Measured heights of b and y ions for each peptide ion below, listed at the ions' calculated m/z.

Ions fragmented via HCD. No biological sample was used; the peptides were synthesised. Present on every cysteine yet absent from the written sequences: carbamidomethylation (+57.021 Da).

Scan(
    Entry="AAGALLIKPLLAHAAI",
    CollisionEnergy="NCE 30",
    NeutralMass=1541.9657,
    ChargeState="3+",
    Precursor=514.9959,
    Mz=[132.102,143.081,200.103,203.139,271.140,274.176,369.747,384.224,403.250,411.235,418.274,467.298,482.272,497.308,523.840,531.358,580.382,595.356,610.392,635.406,636.924,670.924,672.442,700.953,706.443,708.440,736.472,738.487,805.493,933.588,948.624,1046.672,1061.708,1132.745,1159.756],
    height=[7.9,100.0,60.1,6.2,30.0,3.6,0.3,15.2,18.3,22.1,1.4,19.7,12.2,10.7,10.1,0.4,29.1,8.2,2.5,50.3,29.3,11.8,8.4,91.7,0.8,3.3,26.2,0.4,52.2,19.9,0.5,10.9,3.6,0.8,3.8],
    ion=["y1","b2","b3","y2","b4","y3","b8(2+)","b5","y8(2+)","y4","b9(2+)","y9(2+)","y5","b6","y10(2+)","b11(2+)","y11(2+)","y6","b7","b13(2+)","y12(2+)","b14(2+)","y13(2+)","y14(2+)","b15(2+)","y7","y15(2+)","b8","y8","y9","b10","y10","b11","b12","y11"]
)

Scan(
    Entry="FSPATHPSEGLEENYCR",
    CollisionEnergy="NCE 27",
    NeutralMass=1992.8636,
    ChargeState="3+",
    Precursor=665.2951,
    Mz=[175.119,235.108,249.610,306.632,335.150,371.153,403.198,435.674,492.216,498.213,504.245,506.230,562.772,612.256,627.293,628.764,641.304,677.291,691.815,741.298,745.820,796.344,831.862,870.341,880.389,923.905,954.432,983.425,1011.453,1040.447,1124.537,1169.489,1253.580,1256.521,1353.574,1490.633],
    height=[3.9,30.5,0.6,1.3,6.9,2.0,0.5,2.1,1.4,8.6,0.8,0.4,0.6,16.6,0.7,0.3,1.1,13.3,0.6,20.4,4.7,5.4,7.0,16.3,100.0,10.6,0.4,1.1,1.4,4.0,1.2,1.6,0.6,1.8,12.7,0.3],
    ion=["y1","b2","y3(2+)","y4(2+)","y2","y5(2+)","b4","y6(2+)","y7(2+)","y3","b5","b10(2+)","b11(2+)","y4","b12(2+)","y10(2+)","b6","y11(2+)","b13(2+)","y5","y12(2+)","y13(2+)","y14(2+)","y6","y15(2+)","y16(2+)","b9","y7","b10","y8","b11","y9","b12","y10","y11","y12"]
)

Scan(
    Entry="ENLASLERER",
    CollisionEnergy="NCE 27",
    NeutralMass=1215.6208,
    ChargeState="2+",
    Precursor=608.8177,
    Mz=[175.119,244.093,304.162,357.177,395.214,428.214,430.733,460.263,487.275,515.246,544.296,589.305,702.389,757.373,789.421,860.458,913.474,973.543,1042.516],
    height=[63.1,38.2,9.9,24.7,4.9,7.8,9.4,37.5,20.5,3.3,100.0,6.3,5.3,4.7,14.1,13.3,6.7,4.0,41.9],
    ion=["y1","b2","y2","b3","y6(2+)","b4","y7(2+)","y3","y8(2+)","b5","y9(2+)","y4","y5","b7","y6","y7","b8","y8","b9"]
)

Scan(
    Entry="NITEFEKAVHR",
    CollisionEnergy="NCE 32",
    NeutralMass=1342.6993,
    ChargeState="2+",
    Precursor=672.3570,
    Mz=[175.119,228.134,329.182,482.283,558.793,610.378,739.421,886.489,1015.532,1116.580],
    height=[55.4,30.7,13.9,14.0,55.0,19.0,25.2,55.7,39.9,100.0],
    ion=["y1","b2","b3","y4","y9(2+)","y5","y6","y7","y8","y9"]
)

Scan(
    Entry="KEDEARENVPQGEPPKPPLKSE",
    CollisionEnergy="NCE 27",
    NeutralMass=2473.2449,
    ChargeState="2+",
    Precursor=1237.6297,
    Mz=[363.187,573.324,670.377,729.353,798.472,858.395,895.525,902.945,951.471,972.438,987.026,992.578,1051.547,1056.540,1071.506,1109.061,1120.587,1164.103,1173.582,1178.642,1403.753,1482.682],
    height=[1.8,3.1,100.0,4.4,2.0,4.7,3.1,1.7,6.6,3.6,11.4,71.3,26.2,8.1,26.8,11.8,21.7,4.8,9.6,3.5,9.3,10.8],
    ion=["y3","y5","y6","b6","y7","b7","y8","b16(2+)","b17(2+)","b8","y18(2+)","y9","y19(2+)","b19(2+)","b9","y20(2+)","b20(2+)","b21(2+)","y21(2+)","y11","y13","b13"]
)

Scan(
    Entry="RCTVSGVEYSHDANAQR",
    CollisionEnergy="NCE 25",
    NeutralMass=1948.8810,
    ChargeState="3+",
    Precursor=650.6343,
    Mz=[175.119,449.710,526.745,531.242,559.295,570.261,595.763,638.791,645.297,661.309,674.322,696.304,760.377,788.844,811.381,888.392,889.420,897.397,898.413,1052.483,1061.476,1139.515],
    height=[7.8,10.9,5.5,36.5,31.1,5.7,15.6,22.4,100.0,10.2,34.4,40.9,9.8,6.0,31.5,10.5,54.6,10.7,21.8,8.3,9.1,8.6],
    ion=["y1","y8(2+)","b9(2+)","y9(2+)","y5","b10(2+)","y10(2+)","b11(2+)","y11(2+)","b6","y6","b12(2+)","b7","b14(2+)","y7","b16(2+)","b8","y16(2+)","y8","b9","y9","b10"]
)

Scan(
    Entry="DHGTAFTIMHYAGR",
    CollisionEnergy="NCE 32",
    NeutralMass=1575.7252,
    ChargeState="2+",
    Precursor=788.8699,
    Mz=[175.119,232.140,253.093,303.178,310.115,411.162,466.241,474.740,482.199,548.274,556.253,583.792,603.300,629.268,634.316,662.827,730.315,731.356,734.340,843.400,847.424,948.472,974.440,1095.540,1111.499,1166.578,1267.625,1274.562,1324.647,1345.599],
    height=[6.2,4.8,100.0,10.3,28.9,16.4,15.9,1.3,15.4,1.3,0.8,1.0,24.4,10.6,1.9,9.5,5.1,27.4,31.4,3.6,21.5,43.3,4.3,53.0,2.9,44.0,31.5,1.2,87.0,0.9],
    ion=["y1","y2","b2","y3","b3","b4","y4","y8(2+)","b5","y9(2+)","b10(2+)","y10(2+)","y5","b6","y11(2+)","y12(2+)","b7","y13(2+)","y6","b8","y7","y8","b9","y9","b10","y10","y11","b11","y12","b12"]
)